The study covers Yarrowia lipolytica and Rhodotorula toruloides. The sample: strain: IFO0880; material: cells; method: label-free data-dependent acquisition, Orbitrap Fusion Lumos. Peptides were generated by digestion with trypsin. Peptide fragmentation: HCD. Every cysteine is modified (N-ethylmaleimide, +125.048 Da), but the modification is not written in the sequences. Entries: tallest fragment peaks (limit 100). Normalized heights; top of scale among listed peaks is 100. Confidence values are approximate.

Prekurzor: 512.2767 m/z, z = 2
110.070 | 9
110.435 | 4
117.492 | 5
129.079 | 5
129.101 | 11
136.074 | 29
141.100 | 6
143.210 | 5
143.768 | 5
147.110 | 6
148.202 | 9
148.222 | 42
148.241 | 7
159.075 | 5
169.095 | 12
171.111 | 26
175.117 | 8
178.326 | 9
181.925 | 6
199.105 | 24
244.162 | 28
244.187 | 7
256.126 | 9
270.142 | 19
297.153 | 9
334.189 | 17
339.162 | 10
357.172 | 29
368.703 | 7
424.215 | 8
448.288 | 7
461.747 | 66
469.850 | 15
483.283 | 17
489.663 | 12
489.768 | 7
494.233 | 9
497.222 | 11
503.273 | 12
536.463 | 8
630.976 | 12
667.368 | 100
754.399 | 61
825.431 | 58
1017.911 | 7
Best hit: TPASPSPAAPK
Probability: 99%
Elemental formula: C45H74N12O15
Error: -0.8 ppm
Bonds covered: 7 of 10
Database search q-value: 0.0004
Peak labels:
| m/z | ion |
|---|---|
| 129.101 | y1-H2O |
| 141.100 | internal-PA-CO |
| 147.110 | y1 |
| 159.075 | internal-AS |
| 169.095 | internal-PA |
| 171.111 | a2 |
| 199.105 | b2 |
| 244.162 | y2 |
| 256.126 | internal-PAS |
| 270.142 | b3 |
| 334.189 | y7++ |
| 339.162 | b4-H2O |
| 357.172 | b4 |
| 424.215 | internal-PSPAA |
| 461.747 | y10++ |
| 483.283 | y5 |
| 667.368 | y7 |
| 754.399 | y8 |
| 825.431 | y9 |